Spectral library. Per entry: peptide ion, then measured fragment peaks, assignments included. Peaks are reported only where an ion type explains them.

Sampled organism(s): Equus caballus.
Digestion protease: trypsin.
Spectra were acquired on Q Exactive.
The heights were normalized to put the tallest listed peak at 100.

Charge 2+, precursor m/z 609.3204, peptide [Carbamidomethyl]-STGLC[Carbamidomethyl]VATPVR
133.043, 23 immonium C(cam)
158.093, 13 y1-NH3
175.119, 90 y1
218.114, 18 a2
228.098, 92 b2-H2O
246.109, 28 b2
285.120, 33 b3-H2O
303.130, 36 b3
331.143, 12 internal GLC[Carbamidomethyl]
354.214, 44 y3-NH3
371.241, 48 y3
416.214, 15 b4
472.288, 34 y4
543.326, 75 y5
642.395, 65 y6
802.425, 100 y7
915.510, 22 y8
972.531, 86 y9
1073.579, 13 y10
ID confidence: 90%

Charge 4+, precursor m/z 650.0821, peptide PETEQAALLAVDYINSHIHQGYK
130.087, 36 y1-NH3
136.076, 100 immonium Y
147.113, 70 y1
199.108, 16 a2
227.103, 35 b2
286.140, 39 internal AVD
298.213, 14 internal ALL
310.140, 35 b3-H2O
310.176, 16 y2
328.150, 29 b3
367.197, 28 y3
378.166, 17 internal VDY
392.180, 17 internal DYI
439.184, 16 b4-H2O
457.192, 26 b4
477.247, 16 y4-H2O
478.229, 18 y4-NH3
495.255, 22 y4
585.248, 37 b5
632.315, 48 y5
656.288, 59 b6
680.346, 15 y11++
709.315, 16 b7-H2O
727.326, 76 b7
745.399, 22 y6
787.390, 15 y13++
840.410, 44 b8
882.461, 20 y7
969.490, 23 y8
1083.536, 39 y9
1196.616, 14 y10
ID confidence: 99%

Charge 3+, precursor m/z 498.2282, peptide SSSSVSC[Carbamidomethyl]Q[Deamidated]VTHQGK
130.086, 11 y1-NH3
133.043, 12 immonium C(cam)
147.076, 100 a2
147.113, 17 y1
157.061, 42 b2-H2O
175.071, 69 b2
187.108, 15 y2-NH3
204.135, 23 y2
239.114, 36 internal TH
244.093, 24 b3-H2O
248.070, 23 internal SC[Carbamidomethyl]
266.126, 9 internal HQ
314.182, 15 y3-H2O
315.166, 19 y3-NH3
332.193, 28 y3
377.112, 12 internal SC[Carbamidomethyl]Q[Deamidated]
469.253, 37 y4
570.300, 46 y5
669.369, 27 y6
798.412, 21 y7
958.441, 12 y8
1045.473, 24 y9
ID confidence: 99%

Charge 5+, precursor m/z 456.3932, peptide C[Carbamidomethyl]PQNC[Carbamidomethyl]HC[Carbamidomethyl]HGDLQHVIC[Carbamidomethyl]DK
130.087, 49 y1-NH3
133.043, 96 a1
147.113, 52 y1
240.080, 9 b2-H2O
244.130, 10 y2-H2O
258.091, 8 b2
262.140, 66 y2
386.150, 18 b3
389.149, 12 internal IC[Carbamidomethyl]D
404.162, 8 y3-H2O
422.171, 94 y3
535.255, 100 y4
564.275, 9 y9++
634.323, 43 y5
771.382, 19 y6
ID confidence: 99%